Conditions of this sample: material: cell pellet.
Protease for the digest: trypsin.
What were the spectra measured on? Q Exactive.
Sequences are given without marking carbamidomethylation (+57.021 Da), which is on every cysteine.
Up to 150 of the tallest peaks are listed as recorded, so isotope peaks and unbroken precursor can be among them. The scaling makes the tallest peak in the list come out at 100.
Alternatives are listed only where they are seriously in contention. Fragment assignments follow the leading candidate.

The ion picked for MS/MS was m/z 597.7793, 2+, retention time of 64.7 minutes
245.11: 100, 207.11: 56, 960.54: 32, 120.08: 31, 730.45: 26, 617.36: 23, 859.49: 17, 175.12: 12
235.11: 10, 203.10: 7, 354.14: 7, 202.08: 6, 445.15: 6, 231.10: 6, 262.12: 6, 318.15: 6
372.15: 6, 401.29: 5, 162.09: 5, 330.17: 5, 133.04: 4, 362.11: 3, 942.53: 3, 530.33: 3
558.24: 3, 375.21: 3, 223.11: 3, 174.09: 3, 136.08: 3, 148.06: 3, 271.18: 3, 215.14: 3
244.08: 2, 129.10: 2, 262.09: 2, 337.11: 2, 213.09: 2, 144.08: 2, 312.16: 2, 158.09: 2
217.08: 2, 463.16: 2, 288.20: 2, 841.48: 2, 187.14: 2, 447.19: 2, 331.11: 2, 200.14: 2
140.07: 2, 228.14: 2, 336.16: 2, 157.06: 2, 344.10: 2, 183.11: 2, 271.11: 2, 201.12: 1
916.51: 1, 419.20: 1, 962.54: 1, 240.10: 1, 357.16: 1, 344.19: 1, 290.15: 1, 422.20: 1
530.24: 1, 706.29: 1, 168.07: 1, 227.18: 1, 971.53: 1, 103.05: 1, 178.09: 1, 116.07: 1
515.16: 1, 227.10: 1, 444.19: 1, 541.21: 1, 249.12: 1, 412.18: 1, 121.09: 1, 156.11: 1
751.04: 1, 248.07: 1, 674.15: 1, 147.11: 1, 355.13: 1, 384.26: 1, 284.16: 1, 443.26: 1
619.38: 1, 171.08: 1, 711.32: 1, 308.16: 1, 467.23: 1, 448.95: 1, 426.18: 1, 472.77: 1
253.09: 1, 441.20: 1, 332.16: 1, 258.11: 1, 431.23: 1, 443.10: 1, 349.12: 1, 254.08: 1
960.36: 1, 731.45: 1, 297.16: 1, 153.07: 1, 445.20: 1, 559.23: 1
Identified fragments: 148.06 y1+ +E, 245.11 y2+ +P, 202.08 b2+ +NS, 362.11 b3+ +C, 463.16 b4+ +T, 227.10 y2-H2O+, 344.10 b3-H2O+, 445.15 b4-H2O+, 558.24 b5-H2O+, 706.29 b6-NH3+, 174.09 a2+, 331.11 internal SCT-H2O, 349.12 internal SCT, 375.21 internal IFN, 120.08 Imm-F, 133.04 Imm-C(cam), 121.09 Imm-F M+1
Candidates, best first: {"NSCTIFNIPE": "98%"}
Chemical formula: C51H79N13O18S; Theoretical neutral mass: 1193.5387 Da; Precursor mass error: +4.5 ppm; Explained intensity: 35%; Neutral mass: 1193.544 Da
Probable second peptide in the scan: SFTELSELLR, 2+, precursor 597.82. Ions: 175.12 y1+, 235.11 b2+, 288.20 y2+, 336.16 b3+, 401.29 y3+, 530.33 y4+, 617.36 y5+, 730.45 y6+, 859.49 y7+, 960.54 y8+